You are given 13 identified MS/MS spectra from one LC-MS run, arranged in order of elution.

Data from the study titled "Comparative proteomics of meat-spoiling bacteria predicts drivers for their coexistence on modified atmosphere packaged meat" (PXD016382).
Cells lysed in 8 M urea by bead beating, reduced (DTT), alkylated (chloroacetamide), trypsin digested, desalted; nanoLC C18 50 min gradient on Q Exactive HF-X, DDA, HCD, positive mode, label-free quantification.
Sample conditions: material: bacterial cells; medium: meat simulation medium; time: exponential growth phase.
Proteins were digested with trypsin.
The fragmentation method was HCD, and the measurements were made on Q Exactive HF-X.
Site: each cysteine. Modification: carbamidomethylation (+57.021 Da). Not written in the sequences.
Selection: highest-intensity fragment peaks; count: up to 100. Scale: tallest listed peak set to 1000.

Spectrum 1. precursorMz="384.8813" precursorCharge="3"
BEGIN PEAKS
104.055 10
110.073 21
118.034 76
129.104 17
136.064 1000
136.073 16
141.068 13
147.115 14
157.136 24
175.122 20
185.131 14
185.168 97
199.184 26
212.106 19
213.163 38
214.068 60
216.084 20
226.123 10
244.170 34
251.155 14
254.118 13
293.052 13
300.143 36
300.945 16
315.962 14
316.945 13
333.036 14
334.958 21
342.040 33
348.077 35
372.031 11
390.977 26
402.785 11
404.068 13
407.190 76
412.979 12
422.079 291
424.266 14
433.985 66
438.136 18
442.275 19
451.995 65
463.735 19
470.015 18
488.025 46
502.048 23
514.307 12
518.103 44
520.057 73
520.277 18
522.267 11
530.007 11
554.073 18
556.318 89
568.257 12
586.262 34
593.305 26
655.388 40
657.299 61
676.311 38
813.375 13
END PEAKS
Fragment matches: y1+ 175.122, y6+ 676.311, y7+ 813.375, y7++ 407.190, y8++ 463.735, y9++ 520.277, a2+ 199.184, imm(H) 110.073
Top candidate: ILIHGNQSDR (fairly high)
Calculated mass: 1151.6047 Da | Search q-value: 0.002

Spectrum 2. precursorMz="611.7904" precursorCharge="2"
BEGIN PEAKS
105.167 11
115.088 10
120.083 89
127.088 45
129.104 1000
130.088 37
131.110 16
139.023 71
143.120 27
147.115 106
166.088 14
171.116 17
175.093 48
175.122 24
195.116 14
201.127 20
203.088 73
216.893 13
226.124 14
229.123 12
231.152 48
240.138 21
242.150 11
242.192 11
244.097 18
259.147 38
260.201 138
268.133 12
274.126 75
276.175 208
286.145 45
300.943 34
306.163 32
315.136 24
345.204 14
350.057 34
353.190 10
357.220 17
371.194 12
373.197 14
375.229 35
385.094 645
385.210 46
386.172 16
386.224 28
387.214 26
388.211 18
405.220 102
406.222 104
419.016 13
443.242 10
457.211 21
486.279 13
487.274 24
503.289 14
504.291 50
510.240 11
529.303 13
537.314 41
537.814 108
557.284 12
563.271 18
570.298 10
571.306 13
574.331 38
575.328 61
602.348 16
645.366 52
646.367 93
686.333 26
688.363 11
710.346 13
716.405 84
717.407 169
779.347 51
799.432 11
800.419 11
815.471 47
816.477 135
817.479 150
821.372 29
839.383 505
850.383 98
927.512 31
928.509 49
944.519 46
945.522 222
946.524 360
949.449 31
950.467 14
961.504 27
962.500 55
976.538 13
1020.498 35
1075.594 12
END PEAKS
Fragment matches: y1+ 175.122, y2+ 306.163, y4+ 563.271, y6+ 779.347, y7+ 850.383, y8+ 949.449, y9+ 1020.498, b2+ 203.088, b3+ 274.126, b4+ 373.197, a2+ 175.093
Top candidate: AMAVASEQEMR (fairly high)
Calculated mass: 1221.5482 Da | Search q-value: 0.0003 | Protein match: Flotillin-like protein FloA (yqfA, A0A1D2LVS8)
Looks chimeric with: FKEVAAAQDIK/2 at m/z 610.35, with y1+ 147.115, y2+ 260.201, b2+ 276.175, y3+ 375.229, b3+ 405.220, y4+ 503.289, b4+ 504.291, y5+ 574.331, b5+ 575.328, y6+ 645.366, b6+ 646.367, y7+ 716.405, b7+ 717.407, y8+ 815.471, y9+ 944.519

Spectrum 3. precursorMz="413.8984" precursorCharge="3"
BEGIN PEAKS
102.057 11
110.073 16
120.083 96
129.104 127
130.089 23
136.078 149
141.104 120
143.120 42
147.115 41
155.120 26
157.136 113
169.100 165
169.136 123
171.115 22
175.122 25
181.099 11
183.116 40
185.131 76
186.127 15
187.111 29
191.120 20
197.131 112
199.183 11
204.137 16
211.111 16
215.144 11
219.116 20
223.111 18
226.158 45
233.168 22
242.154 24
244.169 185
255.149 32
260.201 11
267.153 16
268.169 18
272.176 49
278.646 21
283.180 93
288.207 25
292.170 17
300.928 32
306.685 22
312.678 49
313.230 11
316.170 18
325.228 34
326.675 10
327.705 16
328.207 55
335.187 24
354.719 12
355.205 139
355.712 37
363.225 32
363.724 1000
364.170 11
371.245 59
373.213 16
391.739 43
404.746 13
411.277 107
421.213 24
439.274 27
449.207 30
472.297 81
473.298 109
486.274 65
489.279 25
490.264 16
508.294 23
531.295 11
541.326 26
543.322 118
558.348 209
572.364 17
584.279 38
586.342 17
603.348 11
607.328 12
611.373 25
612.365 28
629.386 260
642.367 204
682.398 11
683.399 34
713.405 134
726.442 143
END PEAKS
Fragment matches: y1+ 147.115, y2+ 244.169, y3+ 373.213, y3++ 187.111, y5+ 543.322, b2+ 292.170, b3+ 421.213, b3++ 211.111, b4+ 584.279, y1-H2O+ 129.104, y1-NH3+ 130.089, y2-H2O+ 226.158, y3-H2O+ 355.205, imm(E) 102.057, imm(Y) 136.078
Top candidate: YKEYLGIEPK (fairly high)
Calculated mass: 1238.6547 Da | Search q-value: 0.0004
Looks chimeric with: IAGVDVPR/2 at m/z 413.75, with y1+ 175.122, b2+ 185.131, b3+ 242.154, y2+ 272.176, y3+ 371.245, y4+ 486.274, y6+ 642.367, y7+ 713.405

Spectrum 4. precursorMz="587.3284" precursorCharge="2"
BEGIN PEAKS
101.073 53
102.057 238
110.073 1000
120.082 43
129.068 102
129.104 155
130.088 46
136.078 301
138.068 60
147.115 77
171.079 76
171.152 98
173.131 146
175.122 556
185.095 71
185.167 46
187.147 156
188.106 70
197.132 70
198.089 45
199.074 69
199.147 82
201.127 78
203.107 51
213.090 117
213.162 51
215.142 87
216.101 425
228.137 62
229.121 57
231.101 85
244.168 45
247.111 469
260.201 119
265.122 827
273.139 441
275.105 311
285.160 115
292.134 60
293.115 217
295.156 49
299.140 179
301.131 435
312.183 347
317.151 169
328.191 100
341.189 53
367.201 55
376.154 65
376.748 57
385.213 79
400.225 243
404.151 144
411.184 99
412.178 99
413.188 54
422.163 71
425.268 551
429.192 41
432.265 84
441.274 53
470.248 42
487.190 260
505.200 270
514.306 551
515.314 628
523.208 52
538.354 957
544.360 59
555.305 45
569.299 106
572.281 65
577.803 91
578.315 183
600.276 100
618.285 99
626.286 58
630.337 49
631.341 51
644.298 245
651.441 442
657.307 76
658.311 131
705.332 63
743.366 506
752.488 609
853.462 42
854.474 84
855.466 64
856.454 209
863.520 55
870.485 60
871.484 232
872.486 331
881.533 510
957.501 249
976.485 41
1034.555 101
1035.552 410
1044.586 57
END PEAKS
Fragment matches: y1+ 175.122, y2+ 312.183, y3+ 425.268, y4+ 538.354, y5+ 651.441, y6+ 752.488, y6++ 376.748, y7+ 881.533, y7++ 441.274, b2+ 293.115, b3+ 422.163, b4+ 523.208, y2-NH3+ 295.156, y7-H2O+ 863.520, y7-H2O++ 432.265, b2-H2O+ 275.105, b3-H2O+ 404.151, b4-H2O+ 505.200, b5-H2O+ 618.285, a1+ 102.057, a2+ 265.122, parent-H2O++ 578.315, internal TI-CO 187.147, internal TI-H2O 197.132, internal ET-CO 203.107, internal ET-H2O 213.090, internal TI 215.142, internal ET 231.101, imm(H) 110.073, imm(Y) 136.078
Top candidate: EYETIIIHR (high)
Calculated mass: 1172.6190 Da | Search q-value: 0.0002
Looks chimeric with: HYQIDPLER/2 at m/z 585.81, with b2+ 301.131, b3+ 429.192, y4+ 514.306, b5+ 657.307, y7+ 870.485

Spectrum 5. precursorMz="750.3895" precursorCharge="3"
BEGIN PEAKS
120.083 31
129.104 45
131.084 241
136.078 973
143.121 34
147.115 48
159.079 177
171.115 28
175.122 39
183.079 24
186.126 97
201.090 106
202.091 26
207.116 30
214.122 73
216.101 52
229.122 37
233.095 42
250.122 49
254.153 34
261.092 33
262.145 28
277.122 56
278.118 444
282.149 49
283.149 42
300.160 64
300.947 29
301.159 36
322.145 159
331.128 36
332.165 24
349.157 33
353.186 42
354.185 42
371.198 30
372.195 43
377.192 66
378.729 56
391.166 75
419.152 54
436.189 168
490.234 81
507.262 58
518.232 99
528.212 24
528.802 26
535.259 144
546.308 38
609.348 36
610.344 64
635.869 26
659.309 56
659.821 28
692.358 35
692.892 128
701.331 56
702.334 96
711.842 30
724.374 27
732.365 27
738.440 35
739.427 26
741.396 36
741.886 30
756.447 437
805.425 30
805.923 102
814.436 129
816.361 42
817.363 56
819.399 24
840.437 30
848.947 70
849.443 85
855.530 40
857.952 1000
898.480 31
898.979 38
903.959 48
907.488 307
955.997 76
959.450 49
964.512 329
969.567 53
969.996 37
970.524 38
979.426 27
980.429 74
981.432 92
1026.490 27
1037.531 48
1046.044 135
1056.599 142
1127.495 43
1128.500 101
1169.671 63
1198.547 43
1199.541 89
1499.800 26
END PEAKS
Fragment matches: y1+ 147.115, y2+ 262.145, y4+ 546.308, y6+ 756.447, y6++ 378.729, y8+ 969.567, y9+ 1056.599, y9++ 528.802, y10+ 1169.671, y11++ 635.869, y12++ 692.892, y13+ 1499.800, y14++ 814.436, y15++ 857.952, y16++ 907.488, y17++ 964.512, y18++ 1046.044, b2+ 159.079, b3+ 322.145, b4+ 436.189, b5+ 535.259, b9+ 979.426, y1-H2O+ 129.104, y3-H2O+ 372.195, y6-H2O+ 738.440, y6-NH3+ 739.427, y13-H2O++ 741.396, y13-NH3++ 741.886, y14-H2O++ 805.425, y14-NH3++ 805.923, y15-H2O++ 848.947, y15-NH3++ 849.443, y16-H2O++ 898.480, y16-NH3++ 898.979, y17-NH3++ 955.997, y18-NH3++ 1037.531, b5-NH3+ 518.232, a2+ 131.084, a5+ 507.262, internal NV-CO 186.126, internal NV 214.122, internal SQ 216.101, internal YN-CO 250.122, internal YN 278.118, internal SQD 331.128, internal AYN 349.157, internal PLRQD 610.344, imm(Y) 136.078
Top candidate: SAYNVSQDNTLSNVPLRQDK (high)
Calculated mass: 2248.1084 Da | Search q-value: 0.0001
Looks chimeric with: EAVAFYDGPNEER/2 at m/z 748.85, with y1+ 175.122, b2+ 201.090, b3+ 300.160, b4+ 371.198, y6+ 701.331, y7+ 816.361

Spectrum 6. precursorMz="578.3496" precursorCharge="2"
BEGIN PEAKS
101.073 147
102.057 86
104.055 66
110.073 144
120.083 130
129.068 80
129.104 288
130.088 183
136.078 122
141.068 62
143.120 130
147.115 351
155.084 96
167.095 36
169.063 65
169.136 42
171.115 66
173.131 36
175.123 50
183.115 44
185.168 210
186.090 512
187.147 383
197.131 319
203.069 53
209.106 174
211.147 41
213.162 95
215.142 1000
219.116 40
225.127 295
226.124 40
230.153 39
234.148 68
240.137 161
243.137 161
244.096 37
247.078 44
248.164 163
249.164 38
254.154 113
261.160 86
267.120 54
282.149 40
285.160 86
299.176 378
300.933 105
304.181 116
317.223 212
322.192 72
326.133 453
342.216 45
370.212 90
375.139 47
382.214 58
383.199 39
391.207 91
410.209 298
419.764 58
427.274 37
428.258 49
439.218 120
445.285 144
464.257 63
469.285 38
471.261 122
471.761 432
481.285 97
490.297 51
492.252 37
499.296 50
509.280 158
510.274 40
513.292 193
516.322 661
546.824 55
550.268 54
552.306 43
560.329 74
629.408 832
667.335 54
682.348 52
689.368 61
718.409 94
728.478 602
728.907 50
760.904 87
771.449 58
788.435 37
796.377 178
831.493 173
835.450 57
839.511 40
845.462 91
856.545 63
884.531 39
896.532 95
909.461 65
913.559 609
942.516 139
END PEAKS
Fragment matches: y1+ 147.115, y3+ 317.223, y4+ 445.285, y5+ 516.322, y6+ 629.408, y7+ 728.478, y8+ 856.545, y9+ 913.559, b2+ 243.137, y1-H2O+ 129.104, y1-NH3+ 130.088, y4-H2O+ 427.274, y4-NH3+ 428.258, y5-NH3+ 499.296, y8-NH3+ 839.511, y9-NH3+ 896.532, b2-H2O+ 225.127, b3-H2O+ 282.149, b4-H2O+ 410.209, b5-H2O+ 509.280, a1+ 102.057, a2+ 215.142, internal LG-CO 143.120, internal LG 171.115, internal VI-CO 185.168, internal GQ 186.090, internal VI 213.162, internal GQV 285.160, internal LGQ 299.176, internal IAQG 370.212, imm(Q) 101.073
Top candidate: ELGQVIAQGIK (high)
Calculated mass: 1154.6659 Da | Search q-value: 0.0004 | Protein match: DNA mismatch repair protein MutL (mutL, A0A2X0S420)

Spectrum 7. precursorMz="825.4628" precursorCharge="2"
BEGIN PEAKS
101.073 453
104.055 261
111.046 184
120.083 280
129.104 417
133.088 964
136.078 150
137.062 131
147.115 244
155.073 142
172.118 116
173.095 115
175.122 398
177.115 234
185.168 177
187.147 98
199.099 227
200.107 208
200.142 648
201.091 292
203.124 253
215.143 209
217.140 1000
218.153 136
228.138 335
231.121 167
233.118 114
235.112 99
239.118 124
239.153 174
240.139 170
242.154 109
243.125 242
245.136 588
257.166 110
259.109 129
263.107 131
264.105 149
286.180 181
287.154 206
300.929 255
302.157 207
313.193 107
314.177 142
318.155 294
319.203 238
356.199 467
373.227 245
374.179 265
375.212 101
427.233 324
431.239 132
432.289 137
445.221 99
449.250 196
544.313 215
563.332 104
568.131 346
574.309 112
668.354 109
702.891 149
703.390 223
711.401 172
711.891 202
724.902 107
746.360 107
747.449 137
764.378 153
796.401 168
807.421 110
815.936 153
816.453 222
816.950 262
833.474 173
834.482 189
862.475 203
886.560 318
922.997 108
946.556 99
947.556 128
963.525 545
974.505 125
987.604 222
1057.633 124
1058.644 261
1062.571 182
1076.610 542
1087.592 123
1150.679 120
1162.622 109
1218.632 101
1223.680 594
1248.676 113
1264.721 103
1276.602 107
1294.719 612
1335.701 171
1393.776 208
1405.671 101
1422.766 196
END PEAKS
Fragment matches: y1+ 175.122, y6+ 747.449, y7+ 862.475, y8+ 963.525, y9+ 1076.610, y10+ 1223.680, y11+ 1294.719, y12+ 1422.766, y12++ 711.891, b2+ 228.138, b3+ 356.199, b4+ 427.233, b5+ 574.309, y12-H2O++ 702.891, y12-NH3++ 703.390, a2+ 200.142, parent-H2O++ 816.453, parent-NH3++ 816.950, internal LQA 313.193, imm(Q) 101.073, imm(F) 120.083
Top candidate: NLQAFLTDETLTKR (high)
Calculated mass: 1648.8784 Da | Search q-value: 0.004 | Protein match: DNA polymerase I (polA, A0A1D2LXK9)

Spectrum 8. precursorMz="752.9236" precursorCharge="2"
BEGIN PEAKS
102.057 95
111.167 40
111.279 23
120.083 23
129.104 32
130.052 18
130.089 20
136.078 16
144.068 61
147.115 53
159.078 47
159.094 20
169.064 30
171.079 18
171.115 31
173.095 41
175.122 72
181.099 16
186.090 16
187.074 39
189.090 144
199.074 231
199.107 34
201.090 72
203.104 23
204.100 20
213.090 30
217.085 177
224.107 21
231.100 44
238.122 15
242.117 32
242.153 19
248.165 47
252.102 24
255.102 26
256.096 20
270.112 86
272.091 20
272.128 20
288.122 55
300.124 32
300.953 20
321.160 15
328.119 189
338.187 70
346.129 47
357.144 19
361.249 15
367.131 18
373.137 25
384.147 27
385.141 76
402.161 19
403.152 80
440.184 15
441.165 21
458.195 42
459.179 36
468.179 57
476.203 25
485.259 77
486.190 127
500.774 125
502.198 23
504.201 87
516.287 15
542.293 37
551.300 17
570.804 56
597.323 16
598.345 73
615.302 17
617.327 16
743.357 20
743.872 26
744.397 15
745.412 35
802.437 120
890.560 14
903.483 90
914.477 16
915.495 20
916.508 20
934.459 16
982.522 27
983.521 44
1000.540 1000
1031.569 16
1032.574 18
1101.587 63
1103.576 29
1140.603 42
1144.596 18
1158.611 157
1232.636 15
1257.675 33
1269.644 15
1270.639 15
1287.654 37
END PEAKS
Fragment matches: y1+ 147.115, y2+ 248.165, y3+ 361.249, y7+ 890.560, b4+ 502.198, b7+ 934.459, b9+ 1144.596, b10+ 1257.675, y1-H2O+ 129.104, y1-NH3+ 130.089, imm(F) 120.083, imm(Y) 136.078
Top candidate: (-17.03)-QFDQLYRPILTK (fairly high)
Calculated mass: 1503.8086 Da | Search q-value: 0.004 | Protein match: MarR family transcriptional regulator (BTBSAS_110052, A0A1D2KYV2)
Looks chimeric with: DTEGTPTGFLFYR/2 at m/z 752.37, with y1+ 175.122, b2+ 217.085, y2+ 338.187, b3+ 346.129, b4+ 403.152, y3+ 485.259, b5+ 504.201, y4+ 598.345, y5+ 745.412, y6+ 802.437, y7+ 903.483, y8+ 1000.540, y9+ 1101.587, y10+ 1158.611, y11+ 1287.654

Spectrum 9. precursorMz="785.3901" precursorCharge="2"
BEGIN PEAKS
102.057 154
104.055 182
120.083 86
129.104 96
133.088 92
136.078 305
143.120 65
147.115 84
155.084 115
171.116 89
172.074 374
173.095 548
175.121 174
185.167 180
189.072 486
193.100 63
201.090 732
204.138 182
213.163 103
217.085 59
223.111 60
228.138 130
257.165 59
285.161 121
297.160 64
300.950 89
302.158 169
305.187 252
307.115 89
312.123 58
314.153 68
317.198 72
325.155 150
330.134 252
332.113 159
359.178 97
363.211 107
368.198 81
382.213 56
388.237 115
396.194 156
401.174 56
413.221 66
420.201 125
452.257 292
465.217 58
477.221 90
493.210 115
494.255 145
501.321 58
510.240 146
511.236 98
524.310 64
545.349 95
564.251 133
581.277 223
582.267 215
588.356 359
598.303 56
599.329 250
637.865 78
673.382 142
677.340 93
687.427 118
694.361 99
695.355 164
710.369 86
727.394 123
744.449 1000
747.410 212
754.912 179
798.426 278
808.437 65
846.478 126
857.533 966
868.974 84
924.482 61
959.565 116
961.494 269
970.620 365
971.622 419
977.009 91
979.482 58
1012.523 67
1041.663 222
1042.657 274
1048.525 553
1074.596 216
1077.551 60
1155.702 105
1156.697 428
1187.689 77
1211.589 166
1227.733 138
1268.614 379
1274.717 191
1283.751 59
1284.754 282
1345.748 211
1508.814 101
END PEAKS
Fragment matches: y1+ 147.115, y2+ 204.138, y3+ 305.187, y4+ 452.257, y5+ 599.329, y6+ 727.394, y7+ 798.426, y8+ 961.494, y9+ 1048.525, y10+ 1211.589, y11+ 1268.614, b2+ 189.072, b3+ 302.158, b4+ 359.178, y1-H2O+ 129.104, internal GLG 228.138, internal YAQF 510.240, imm(M) 104.055, imm(F) 120.083, imm(Y) 136.078
Top candidate: MGLGYSYAQFFTGK (high)
Calculated mass: 1568.7334 Da | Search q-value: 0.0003
Looks chimeric with: GNLGANAILGVSIAAAR/2 at m/z 784.46, with b2+ 172.074, y1+ 175.121, b3+ 285.161, y3+ 317.198, y4+ 388.237, b5+ 413.221, y5+ 501.321, y6+ 588.356, b7+ 598.303, y7+ 687.427, y8+ 744.449, y9+ 857.533, y10+ 970.620, y11+ 1041.663, y12+ 1155.702

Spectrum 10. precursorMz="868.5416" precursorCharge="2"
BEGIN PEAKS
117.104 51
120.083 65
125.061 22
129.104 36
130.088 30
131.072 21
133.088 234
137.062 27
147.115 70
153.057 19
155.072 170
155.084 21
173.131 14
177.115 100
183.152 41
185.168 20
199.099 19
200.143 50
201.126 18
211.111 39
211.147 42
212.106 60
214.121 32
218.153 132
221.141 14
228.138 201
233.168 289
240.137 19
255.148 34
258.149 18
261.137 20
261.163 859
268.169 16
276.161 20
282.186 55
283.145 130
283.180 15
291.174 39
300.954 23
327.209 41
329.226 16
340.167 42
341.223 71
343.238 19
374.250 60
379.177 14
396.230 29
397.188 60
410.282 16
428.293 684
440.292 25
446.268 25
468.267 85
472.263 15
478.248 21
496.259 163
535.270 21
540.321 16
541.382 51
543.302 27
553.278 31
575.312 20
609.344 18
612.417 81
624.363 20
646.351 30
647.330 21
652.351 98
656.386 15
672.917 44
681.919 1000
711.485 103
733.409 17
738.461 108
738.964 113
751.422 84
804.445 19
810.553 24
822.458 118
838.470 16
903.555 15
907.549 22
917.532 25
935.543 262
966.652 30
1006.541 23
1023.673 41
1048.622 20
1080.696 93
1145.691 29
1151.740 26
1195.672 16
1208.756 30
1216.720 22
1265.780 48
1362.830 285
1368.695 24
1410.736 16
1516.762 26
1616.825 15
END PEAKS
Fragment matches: y1+ 147.115, y2+ 218.153, y4+ 428.293, y5+ 541.382, y6+ 612.417, y7+ 711.485, y8+ 810.553, y10+ 966.652, y11+ 1023.673, y12+ 1080.696, y13+ 1151.740, y14+ 1208.756, y15+ 1265.780, y16+ 1362.830, y16++ 681.919, y17++ 738.461, b2+ 261.163, b3+ 374.250, b7+ 656.386, y1-H2O+ 129.104, y1-NH3+ 130.088, y2-H2O+ 200.143, y2-NH3+ 201.126, y4-H2O+ 410.282, a2+ 233.168, internal PG 155.084, internal IP-CO 183.152, internal IP 211.147, internal PGG 212.106, internal GGV 214.121, internal IPG 268.169, internal AIP 282.186, internal PGGA 283.145, internal GVVA 327.209, internal PGGAG 340.167, internal PGGAGG 397.188, imm(F) 120.083, y17++ iso1 738.964
Top candidate: IFIPGGAGGVGVVAIPIAK (high)
Calculated mass: 1735.0396 Da | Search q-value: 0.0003

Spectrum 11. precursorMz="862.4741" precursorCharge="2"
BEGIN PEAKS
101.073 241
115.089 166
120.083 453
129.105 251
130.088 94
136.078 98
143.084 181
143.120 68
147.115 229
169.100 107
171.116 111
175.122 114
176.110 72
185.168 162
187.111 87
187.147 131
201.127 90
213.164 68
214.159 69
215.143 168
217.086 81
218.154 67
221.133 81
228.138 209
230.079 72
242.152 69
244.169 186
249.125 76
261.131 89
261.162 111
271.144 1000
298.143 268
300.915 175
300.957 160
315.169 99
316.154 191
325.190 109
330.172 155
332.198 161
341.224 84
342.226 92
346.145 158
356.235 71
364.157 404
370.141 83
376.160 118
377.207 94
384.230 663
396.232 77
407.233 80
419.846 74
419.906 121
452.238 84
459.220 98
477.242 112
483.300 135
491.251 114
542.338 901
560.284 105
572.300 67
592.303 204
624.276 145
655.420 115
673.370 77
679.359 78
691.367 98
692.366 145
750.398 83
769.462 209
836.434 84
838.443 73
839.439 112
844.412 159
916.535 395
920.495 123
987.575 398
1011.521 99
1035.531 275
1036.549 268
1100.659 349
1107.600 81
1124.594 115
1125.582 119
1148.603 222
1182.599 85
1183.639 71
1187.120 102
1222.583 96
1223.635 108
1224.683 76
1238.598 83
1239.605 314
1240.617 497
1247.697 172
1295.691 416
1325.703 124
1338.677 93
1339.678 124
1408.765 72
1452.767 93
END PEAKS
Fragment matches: y1+ 147.115, y2+ 218.154, y3+ 332.198, y5+ 542.338, y6+ 655.420, y7+ 769.462, y8+ 916.535, y9+ 987.575, y10+ 1100.659, y11+ 1247.697, b2+ 249.125, b3+ 364.157, b4+ 477.242, b5+ 624.276, b10+ 1182.599, y1-H2O+ 129.105, y1-NH3+ 130.088, y2-NH3+ 201.127, y3-NH3+ 315.169, b3-H2O+ 346.145, b4-H2O+ 459.220, a2+ 221.133, internal NLP 325.190, internal TDL 330.172, internal DLM(+15.99) 376.160, internal PINA 396.232, imm(F) 120.083
Top candidate: FTDLM(+15.99)LAFNLPINAK (high)
Calculated mass: 1722.9015 Da | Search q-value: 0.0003 | Protein match: ABC transporter ATP-binding protein (BTBSAS_40018, A0A1D2K9G5)

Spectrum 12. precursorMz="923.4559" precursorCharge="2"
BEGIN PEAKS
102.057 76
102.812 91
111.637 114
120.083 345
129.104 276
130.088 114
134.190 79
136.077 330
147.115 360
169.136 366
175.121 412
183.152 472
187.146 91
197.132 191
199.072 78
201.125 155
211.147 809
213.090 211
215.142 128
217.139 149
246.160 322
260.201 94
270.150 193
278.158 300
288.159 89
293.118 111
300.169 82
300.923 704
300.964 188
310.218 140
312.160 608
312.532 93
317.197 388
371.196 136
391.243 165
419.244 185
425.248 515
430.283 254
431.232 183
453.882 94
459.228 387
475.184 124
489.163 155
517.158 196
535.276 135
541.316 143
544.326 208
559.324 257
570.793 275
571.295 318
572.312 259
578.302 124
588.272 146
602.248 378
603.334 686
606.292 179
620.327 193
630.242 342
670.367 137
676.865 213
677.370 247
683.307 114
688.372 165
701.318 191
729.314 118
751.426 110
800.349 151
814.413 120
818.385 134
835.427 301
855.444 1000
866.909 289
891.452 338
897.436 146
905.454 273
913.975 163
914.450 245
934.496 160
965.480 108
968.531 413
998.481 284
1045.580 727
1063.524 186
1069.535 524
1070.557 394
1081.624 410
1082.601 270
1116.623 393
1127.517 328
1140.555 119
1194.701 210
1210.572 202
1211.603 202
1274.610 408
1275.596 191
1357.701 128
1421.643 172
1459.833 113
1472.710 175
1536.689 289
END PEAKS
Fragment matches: y1+ 147.115, y2+ 278.158, y3+ 391.243, y5+ 603.334, y7+ 897.436, y8+ 998.481, y9+ 1127.517, y10+ 1274.610, y11+ 1421.643, y12+ 1536.689, y13++ 818.385, y14++ 866.909, b2+ 211.147, b3+ 310.218, b4+ 425.248, b5+ 572.312, y1-H2O+ 129.104, y1-NH3+ 130.088, y9-CH4SO+ 1063.524, a2+ 183.152, parent-CH4SO++ 891.452, parent-H2O++ 914.450, internal PVD 312.160, internal PVDF 459.228, imm(E) 102.057, imm(F) 120.083
Top candidate: LPVDFFETFM(+15.99)PDLMK (high)
Calculated mass: 1844.8729 Da | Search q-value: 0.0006

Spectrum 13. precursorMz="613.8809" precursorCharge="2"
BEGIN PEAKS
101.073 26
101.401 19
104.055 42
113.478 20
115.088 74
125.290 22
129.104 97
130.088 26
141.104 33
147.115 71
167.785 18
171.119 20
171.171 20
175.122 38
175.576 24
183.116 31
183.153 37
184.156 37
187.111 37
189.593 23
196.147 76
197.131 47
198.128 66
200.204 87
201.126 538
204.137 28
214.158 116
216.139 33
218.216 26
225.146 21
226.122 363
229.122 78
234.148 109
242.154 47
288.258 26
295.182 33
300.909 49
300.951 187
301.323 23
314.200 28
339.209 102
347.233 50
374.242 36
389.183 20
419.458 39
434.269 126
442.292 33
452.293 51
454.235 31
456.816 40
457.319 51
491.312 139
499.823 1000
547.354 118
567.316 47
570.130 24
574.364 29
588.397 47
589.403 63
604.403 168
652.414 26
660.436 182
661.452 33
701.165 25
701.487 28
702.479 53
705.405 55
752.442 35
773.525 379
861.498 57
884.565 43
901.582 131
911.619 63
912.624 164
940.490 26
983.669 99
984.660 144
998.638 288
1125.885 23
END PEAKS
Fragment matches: y1+ 147.115, y2+ 234.148, y3+ 347.233, y4+ 434.269, y5+ 547.354, y6+ 660.436, y7+ 773.525, y8+ 901.582, y9+ 998.638, y9++ 499.823, b2+ 229.122, b4+ 454.235, b5+ 567.316, y1-H2O+ 129.104, y1-NH3+ 130.088, y2-H2O+ 216.139, y8-NH3+ 884.565, y8-H2O++ 442.292, y9-NH3++ 491.312, a2+ 201.126, internal PQ-CO 198.128, internal QL-CO 214.158, internal PQ 226.122, internal QL 242.154, internal LPQ 339.209, internal LPQL 452.293, internal PQLLLS 652.414, imm(Q) 101.073
Top candidate: DLPQLLLSLSK (high)
Calculated mass: 1225.7282 Da | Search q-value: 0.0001 | Protein match: dITP/XTP pyrophosphatase (rdgB, A0A1D2L735)